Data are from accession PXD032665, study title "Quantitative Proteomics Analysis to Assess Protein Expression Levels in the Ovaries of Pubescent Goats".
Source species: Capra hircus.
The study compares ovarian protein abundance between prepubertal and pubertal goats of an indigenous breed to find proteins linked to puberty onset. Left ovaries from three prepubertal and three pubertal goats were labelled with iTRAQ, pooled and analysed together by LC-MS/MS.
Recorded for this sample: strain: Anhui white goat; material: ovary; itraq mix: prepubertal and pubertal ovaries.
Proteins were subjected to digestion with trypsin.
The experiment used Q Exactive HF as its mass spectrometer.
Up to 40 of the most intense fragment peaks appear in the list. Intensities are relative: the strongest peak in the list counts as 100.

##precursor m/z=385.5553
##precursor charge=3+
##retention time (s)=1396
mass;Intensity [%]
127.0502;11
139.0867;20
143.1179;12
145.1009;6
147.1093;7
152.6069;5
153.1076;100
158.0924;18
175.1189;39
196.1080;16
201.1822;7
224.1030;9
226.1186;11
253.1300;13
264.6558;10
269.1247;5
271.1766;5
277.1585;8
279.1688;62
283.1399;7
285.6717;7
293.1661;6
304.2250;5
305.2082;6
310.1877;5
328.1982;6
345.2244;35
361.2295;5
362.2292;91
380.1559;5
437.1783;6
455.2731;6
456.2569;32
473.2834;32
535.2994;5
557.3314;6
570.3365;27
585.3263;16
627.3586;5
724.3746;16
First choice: (itraq8)-GPS(-h2o)GPQGIR, probability 85%
PTMs: an iTRAQ 8-plex tag on the N-terminus and dehydration on S3
Calculated mass: 1153.6511 Da
Mass error: -6.0 ppm
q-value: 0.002
Interpreted peaks: {"internal S(-h2o)G": 127.0502, "y1-NH3": 158.0924, "y1": 175.1189, "internal PS(-h2o)G": 224.1030, "internal PQ": 226.1186, "y2-NH3": 271.1766, "y5-NH3(2+)": 277.1585, "internal GPQ": 283.1399, "y5(2+)": 285.6717, "y3-NH3": 328.1982, "y3": 345.2244, "y4-H2O": 455.2731, "y4-NH3": 456.2569, "y4": 473.2834, "a4": 557.3314, "y5": 570.3365, "b4": 585.3263, "y6": 627.3586}